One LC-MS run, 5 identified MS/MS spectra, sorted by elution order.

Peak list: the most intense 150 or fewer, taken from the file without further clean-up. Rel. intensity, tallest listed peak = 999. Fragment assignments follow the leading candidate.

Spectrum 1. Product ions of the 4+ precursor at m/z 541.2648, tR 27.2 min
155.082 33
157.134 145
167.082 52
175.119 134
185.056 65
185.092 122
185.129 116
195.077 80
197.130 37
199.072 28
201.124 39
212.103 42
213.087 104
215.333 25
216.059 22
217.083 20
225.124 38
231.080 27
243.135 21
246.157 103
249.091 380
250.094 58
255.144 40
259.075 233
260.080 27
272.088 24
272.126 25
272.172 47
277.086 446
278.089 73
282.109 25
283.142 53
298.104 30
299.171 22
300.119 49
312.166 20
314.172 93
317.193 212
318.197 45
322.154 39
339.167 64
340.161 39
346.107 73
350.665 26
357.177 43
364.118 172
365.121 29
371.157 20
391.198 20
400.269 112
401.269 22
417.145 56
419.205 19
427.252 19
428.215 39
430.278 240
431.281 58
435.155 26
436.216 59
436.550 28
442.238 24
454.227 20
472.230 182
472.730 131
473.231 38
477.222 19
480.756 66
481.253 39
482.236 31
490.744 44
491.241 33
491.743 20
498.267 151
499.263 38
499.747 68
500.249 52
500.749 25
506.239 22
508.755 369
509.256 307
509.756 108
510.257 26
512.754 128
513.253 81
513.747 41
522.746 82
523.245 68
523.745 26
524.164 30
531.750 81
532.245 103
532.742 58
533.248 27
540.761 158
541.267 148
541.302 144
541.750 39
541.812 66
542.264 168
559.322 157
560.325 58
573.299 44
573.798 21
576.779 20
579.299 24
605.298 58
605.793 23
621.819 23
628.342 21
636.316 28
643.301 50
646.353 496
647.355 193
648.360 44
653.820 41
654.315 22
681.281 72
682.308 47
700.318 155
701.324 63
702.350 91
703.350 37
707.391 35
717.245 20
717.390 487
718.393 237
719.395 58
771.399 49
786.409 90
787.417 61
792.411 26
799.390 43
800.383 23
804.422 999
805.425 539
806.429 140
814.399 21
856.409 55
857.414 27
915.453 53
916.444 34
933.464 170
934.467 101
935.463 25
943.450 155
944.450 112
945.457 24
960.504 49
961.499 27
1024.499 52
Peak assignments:
y1+ +R: 175.119
y2+ +M(+15.99): 322.154
y3+ +P: 419.205
y4+ +S: 506.239
y10+: 1024.499
y10++: 512.754
y12++ +GA: 576.779
y13++ +G: 605.298
y14++ +P: 653.820
y14+++: 436.216
b7+: 643.301
b8+ +G: 700.318
b8++: 350.665
b9+ +V: 799.390
b10+ +G: 856.409
y4-CH4SO+: 442.238
y5-CH4SO+: 579.299
y8-CH4SO+: 806.429
y10-CH4SO+: 960.504
y10-CH4SO++: 480.756
y13-CH4SO++: 573.299
y14-CH4SO++: 621.819
b8-H2O+: 682.308
b10-CH4SO+: 792.411
a9+: 771.399
prec++++: 541.267
y14+++ 13C: 436.550
y10-CH4SO++ 13C: 481.253
y10++ 13C: 513.253
y13-CH4SO++ 13C: 573.798
b8+ 13C: 701.324
b10+ 13C: 857.414
y10-CH4SO+ 13C: 961.499
Sequence: M(+15.99)RPGGGAGVGPGGAPGGAVHSPM(+15.99)R
Probability correct: 90%
Molecular formula: C88H144N32O28S2; Calculated monoisotopic mass: 2161.0269 Da; Neutral mass: 2161.030 Da

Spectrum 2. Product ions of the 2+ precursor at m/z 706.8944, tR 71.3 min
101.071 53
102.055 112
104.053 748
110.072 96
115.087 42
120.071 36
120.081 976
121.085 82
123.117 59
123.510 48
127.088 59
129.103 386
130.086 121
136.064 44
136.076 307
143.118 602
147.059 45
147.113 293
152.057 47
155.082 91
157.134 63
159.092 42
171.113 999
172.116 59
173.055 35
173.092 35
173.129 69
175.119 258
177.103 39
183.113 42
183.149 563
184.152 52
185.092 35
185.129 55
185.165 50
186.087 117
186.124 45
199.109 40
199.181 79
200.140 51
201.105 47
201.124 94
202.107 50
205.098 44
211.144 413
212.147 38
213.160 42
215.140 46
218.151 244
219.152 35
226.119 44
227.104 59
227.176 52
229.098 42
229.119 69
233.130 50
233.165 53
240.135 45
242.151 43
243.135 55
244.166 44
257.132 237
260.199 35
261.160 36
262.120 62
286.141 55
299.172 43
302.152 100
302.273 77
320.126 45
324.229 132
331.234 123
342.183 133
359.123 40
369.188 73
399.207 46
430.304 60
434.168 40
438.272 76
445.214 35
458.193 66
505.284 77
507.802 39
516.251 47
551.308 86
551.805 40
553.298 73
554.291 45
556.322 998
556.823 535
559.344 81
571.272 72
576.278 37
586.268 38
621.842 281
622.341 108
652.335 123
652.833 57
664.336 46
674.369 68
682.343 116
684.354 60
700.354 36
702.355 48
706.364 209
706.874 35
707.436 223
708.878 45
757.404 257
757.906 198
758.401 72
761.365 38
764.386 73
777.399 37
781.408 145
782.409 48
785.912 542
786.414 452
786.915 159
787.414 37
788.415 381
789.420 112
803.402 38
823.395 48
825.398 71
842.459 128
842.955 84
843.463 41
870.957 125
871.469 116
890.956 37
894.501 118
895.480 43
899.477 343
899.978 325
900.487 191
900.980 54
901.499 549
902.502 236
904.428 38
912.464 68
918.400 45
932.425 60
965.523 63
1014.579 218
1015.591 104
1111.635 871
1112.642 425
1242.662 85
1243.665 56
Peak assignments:
y1+ +K: 147.113
y2+ +A: 218.151
y3+ +I: 331.234
y4+ +V: 430.304
y5+ +E: 559.344
y6+ +D: 674.369
y7+ +N: 788.415
y8+ +L: 901.499
y9+ +L: 1014.579
y9++: 507.802
y10+ +P: 1111.635
y10++: 556.322
y11+ +M: 1242.662
y11++: 621.842
b2+ +AV: 171.113
b3+ +M: 302.152
b4+ +P: 399.207
y1-H2O+: 129.103
y1-NH3+: 130.086
y2-H2O+: 200.140
y2-NH3+: 201.124
a2+: 143.118
int. IA-CO: 157.134
int. PL-CO: 183.149
int. IA: 185.129
int. VI-CO: 185.165
int. LL-CO: 199.181
int. PL: 211.144
int. VI: 213.160
int. LL: 227.176
int. EV: 229.119
int. PLL: 324.229
int. MPL: 342.183
int. PLLN: 438.272
int. PLLND: 553.298
int. PLLNDE: 682.343
imm E: 102.055
imm M: 104.053
b2+ 13C: 172.116
int. PL-CO 13C: 184.152
int. PL 13C: 212.147
y2+ 13C: 219.152
y10++ 13C: 556.823
y11++ 13C: 622.341
y7+ 13C: 789.420
y8+ 13C: 902.502
y9+ 13C: 1015.591
y10+ 13C: 1112.642
y11+ 13C: 1243.665
Sequence: AVMPLLNDEVIAK
Probability correct: 99%
Molecular formula: C63H109N15O19S; Calculated monoisotopic mass: 1411.7745 Da; Neutral mass: 1411.774 Da

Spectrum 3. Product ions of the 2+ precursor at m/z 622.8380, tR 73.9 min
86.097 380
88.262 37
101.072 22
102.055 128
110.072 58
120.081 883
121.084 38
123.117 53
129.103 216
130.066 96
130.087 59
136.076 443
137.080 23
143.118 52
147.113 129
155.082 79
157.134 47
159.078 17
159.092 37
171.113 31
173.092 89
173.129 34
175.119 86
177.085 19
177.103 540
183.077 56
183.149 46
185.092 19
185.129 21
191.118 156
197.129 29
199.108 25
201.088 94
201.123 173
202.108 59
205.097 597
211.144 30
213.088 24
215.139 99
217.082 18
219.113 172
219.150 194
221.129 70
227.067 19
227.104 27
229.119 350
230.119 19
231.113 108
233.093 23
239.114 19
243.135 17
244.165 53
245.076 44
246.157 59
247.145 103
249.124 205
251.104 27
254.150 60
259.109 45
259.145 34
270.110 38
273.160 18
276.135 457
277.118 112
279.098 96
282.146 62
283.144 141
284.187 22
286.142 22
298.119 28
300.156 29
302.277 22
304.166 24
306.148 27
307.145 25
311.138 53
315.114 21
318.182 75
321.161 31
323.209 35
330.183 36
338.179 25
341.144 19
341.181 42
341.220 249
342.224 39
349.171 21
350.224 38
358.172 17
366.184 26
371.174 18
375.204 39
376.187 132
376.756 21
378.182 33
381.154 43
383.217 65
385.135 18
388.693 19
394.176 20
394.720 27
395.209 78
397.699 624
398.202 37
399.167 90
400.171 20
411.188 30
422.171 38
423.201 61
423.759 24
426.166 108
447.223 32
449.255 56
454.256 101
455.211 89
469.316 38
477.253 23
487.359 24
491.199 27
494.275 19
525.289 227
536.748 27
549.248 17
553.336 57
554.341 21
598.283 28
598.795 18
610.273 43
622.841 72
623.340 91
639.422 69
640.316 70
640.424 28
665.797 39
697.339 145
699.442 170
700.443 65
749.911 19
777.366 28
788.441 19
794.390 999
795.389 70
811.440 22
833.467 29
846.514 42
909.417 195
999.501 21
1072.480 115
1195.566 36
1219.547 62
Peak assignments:
y1+ +K: 147.113
y4+ +KLV: 487.359
y6+ +PD: 699.442
y6++: 350.224
y7+ +F: 846.514
y7++: 423.759
b2+ +(-17.03)-QW: 298.119
b3+ +T: 399.167
b8+: 999.501
y1-H2O+: 129.103
y1-NH3+: 130.087
y6-H2O++: 341.220
b3-H2O+: 381.154
a3+: 371.174
prec++: 622.841
imm L/I: 86.097
imm Q: 101.072
imm F: 120.081
imm W: 159.092
imm F 13C: 121.084
b3+ 13C: 400.171
prec++ 13C: 623.340
y6+ 13C: 700.443
Sequence: (-17.03)-QWTFPDKLVK
Probability correct: 85%
Molecular formula: C61H89N13O15; Calculated monoisotopic mass: 1243.6601 Da; Neutral mass: 1243.661 Da

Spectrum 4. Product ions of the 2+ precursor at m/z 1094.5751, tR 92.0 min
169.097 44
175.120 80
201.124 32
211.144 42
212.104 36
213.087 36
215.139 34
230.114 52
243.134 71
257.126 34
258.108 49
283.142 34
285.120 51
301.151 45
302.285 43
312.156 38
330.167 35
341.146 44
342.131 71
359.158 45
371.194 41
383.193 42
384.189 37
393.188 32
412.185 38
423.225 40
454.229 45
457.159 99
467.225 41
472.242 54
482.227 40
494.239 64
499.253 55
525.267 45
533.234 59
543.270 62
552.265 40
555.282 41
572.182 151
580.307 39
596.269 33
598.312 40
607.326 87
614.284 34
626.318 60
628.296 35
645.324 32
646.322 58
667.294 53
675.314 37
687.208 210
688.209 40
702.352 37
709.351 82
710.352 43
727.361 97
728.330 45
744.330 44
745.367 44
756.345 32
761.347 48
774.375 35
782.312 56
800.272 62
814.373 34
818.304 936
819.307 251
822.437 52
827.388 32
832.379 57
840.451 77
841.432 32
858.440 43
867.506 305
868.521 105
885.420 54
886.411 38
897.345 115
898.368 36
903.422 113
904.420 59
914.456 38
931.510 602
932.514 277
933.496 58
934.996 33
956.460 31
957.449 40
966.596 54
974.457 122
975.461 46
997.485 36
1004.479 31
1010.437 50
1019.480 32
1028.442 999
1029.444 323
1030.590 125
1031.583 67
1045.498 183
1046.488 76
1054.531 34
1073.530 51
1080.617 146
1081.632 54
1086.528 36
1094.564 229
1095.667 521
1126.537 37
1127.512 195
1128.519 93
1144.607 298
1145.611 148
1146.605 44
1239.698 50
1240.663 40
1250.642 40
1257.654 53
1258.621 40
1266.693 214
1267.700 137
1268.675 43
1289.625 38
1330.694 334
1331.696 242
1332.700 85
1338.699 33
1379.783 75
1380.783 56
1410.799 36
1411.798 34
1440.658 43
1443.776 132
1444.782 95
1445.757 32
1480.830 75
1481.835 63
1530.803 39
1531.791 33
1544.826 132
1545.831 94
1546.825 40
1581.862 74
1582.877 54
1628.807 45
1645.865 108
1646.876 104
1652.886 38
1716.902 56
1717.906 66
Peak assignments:
y1+ +R: 175.120
y3+ +M(+15.99)A: 393.188
y4+ +T: 494.239
y5+ +L: 607.326
y8+ +PNI: 931.510
y9+ +V: 1030.590
y10+ +N: 1144.607
y11+ +W: 1330.694
y12+ +L: 1443.776
y13+ +T: 1544.826
y14+ +T: 1645.865
y15+ +A: 1716.902
b2+ +LE: 243.134
b3+ +S: 330.167
b5+ +AA: 472.242
b6+ +A: 543.270
b8+ +TT: 745.367
b9+ +L: 858.440
b12+ +WNV: 1257.654
y8-CH4SO+: 867.506
y10-CH4SO+: 1080.617
y11-CH4SO+: 1266.693
y12-CH4SO+: 1379.783
y13-CH4SO+: 1480.830
b3-H2O+: 312.156
b4-H2O+: 383.193
b5-H2O+: 454.229
b6-H2O+: 525.267
b7-H2O+: 626.318
b8-H2O+: 727.361
b9-H2O+: 840.451
a2+: 215.139
int. SAA-H2O: 212.104
int. SAA: 230.114
int. SAAA: 301.151
int. ESAA: 359.158
y8+ 13C: 932.514
y10+ 13C: 1145.611
y10+ 13C2: 1146.605
y11-CH4SO+ 13C: 1267.700
y11+ 13C: 1331.696
y11+ 13C2: 1332.700
y12-CH4SO+ 13C: 1380.783
y12+ 13C: 1444.782
y13-CH4SO+ 13C: 1481.835
y13+ 13C: 1545.831
y13+ 13C2: 1546.825
y14+ 13C: 1646.876
y15+ 13C: 1717.906
Sequence: LESAAATTLWNVPNILTM(+15.99)AR
Probability correct: 99%
Molecular formula: C96H158N26O30S; Calculated monoisotopic mass: 2187.1358 Da; Neutral mass: 2187.136 Da

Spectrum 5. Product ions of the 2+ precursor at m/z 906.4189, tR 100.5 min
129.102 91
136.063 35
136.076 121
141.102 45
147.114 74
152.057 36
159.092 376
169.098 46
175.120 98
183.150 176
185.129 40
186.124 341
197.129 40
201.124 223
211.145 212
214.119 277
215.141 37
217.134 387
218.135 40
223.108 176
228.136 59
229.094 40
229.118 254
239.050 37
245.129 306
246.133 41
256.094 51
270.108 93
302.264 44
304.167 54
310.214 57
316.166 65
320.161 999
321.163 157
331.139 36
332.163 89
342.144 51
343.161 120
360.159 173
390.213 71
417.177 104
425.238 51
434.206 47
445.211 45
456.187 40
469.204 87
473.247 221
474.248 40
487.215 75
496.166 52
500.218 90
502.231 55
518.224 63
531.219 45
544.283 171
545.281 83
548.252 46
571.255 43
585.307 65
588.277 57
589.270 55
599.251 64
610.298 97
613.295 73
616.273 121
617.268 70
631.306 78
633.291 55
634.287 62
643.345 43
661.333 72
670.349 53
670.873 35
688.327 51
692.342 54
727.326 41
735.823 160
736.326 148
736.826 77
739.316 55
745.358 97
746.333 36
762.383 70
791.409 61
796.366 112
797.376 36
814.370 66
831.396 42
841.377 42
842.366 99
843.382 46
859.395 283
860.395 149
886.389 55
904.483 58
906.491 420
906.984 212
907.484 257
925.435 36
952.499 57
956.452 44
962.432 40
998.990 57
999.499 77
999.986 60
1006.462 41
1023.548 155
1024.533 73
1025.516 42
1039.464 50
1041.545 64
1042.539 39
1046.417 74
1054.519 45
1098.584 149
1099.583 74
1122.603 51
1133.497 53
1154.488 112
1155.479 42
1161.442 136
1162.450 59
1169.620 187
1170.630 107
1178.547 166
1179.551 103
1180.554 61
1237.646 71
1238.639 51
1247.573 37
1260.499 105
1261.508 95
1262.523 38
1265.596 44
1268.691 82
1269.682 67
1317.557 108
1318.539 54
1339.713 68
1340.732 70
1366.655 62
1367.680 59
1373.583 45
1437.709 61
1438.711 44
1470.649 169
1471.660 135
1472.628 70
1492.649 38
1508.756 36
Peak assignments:
y1+ +K: 147.114
y6+: 739.316
y7+ +F: 886.389
y8+ +C(+57.02): 1046.417
y9+ +D: 1161.442
y10+ +V: 1260.499
y11+ +L: 1373.583
y12+ +P: 1470.649
y12++: 735.823
b2+ +DL: 229.118
y1-H2O+: 129.102
y3-NH3+: 332.163
y12-NH3++: 727.326
a2+: 201.124
y12++ 13C: 736.326
y12++ 13C2: 736.826
y9+ 13C: 1162.450
y10+ 13C: 1261.508
y12+ 13C: 1471.660
Sequence: DLIPLVDC(+57.02)FTEC(+57.02)MAK
Probability correct: 90%
Molecular formula: C78H126N18O25S3; Calculated monoisotopic mass: 1810.8304 Da; Neutral mass: 1810.823 Da

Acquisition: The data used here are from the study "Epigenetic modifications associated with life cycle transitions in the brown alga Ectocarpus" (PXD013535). The biological source of the sample is Ectocarpus siliculosus. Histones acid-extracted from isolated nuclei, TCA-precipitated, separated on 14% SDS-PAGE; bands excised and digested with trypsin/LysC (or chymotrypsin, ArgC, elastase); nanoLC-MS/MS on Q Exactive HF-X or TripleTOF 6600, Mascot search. Sample conditions: strain: Ec32; material: histones from isolated nuclei; extract: acid-extracted histones, SDS-PAGE gel band, protease digest. Digested with trypsin. Fragmentation: HCD; instrument: Q Exactive HF-X.